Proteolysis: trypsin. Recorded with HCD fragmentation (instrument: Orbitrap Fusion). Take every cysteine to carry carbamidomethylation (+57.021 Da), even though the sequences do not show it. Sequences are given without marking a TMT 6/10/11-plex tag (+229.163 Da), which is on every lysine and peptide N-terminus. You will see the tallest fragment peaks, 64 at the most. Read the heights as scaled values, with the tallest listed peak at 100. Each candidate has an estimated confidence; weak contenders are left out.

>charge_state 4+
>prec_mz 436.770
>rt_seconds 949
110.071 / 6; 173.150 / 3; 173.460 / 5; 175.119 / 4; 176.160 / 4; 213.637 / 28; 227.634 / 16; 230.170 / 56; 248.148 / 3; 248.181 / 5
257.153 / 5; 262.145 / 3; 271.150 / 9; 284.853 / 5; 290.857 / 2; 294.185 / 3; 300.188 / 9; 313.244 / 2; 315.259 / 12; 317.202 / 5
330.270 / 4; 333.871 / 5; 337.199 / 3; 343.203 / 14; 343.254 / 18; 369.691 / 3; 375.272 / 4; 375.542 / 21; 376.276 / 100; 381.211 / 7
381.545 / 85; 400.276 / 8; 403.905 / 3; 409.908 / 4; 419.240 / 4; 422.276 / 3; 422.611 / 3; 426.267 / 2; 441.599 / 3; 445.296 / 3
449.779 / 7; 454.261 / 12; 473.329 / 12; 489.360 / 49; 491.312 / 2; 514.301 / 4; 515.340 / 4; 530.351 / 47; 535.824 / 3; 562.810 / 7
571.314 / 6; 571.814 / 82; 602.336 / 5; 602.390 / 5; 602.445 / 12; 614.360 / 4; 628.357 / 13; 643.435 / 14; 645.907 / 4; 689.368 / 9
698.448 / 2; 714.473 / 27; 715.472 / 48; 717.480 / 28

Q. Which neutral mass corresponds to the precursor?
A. That works out to 1743.051 Da: (m/z − 1.00728) × 4.

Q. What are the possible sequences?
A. SHSKEDLIK - almost certain

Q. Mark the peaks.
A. y(1) at 376.276, y(2) at 489.360, y(3) at 602.445, y(6)++ at 602.390, y(7)++ at 645.907, b(1) at 317.202, b(2) at 454.261, b(2)++ at 227.634, b(3)++ at 271.150, b(4)++ at 449.779, b(4)+++ at 300.188, b(5)++ at 514.301, b(5)+++ at 343.203, b(6)++ at 571.814, b(6)+++ at 381.545, b(7)++ at 628.357, b(7)+++ at 419.240, b(3)-H2O++ at 262.145, b(6)-H2O++ at 562.810, a(2) at 426.267, internal SK at 445.296, internal KED at 602.336, internal SKED at 689.368, immonium H at 110.071, intact tag at 230.170

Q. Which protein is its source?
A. Testis-expressed protein 26 (TEX26, Q8N6G2), residues 80 to 88.

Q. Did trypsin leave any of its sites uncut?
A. Uncut after K4; total 1.

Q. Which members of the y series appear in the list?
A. y1, y2, y3, y6 and y7.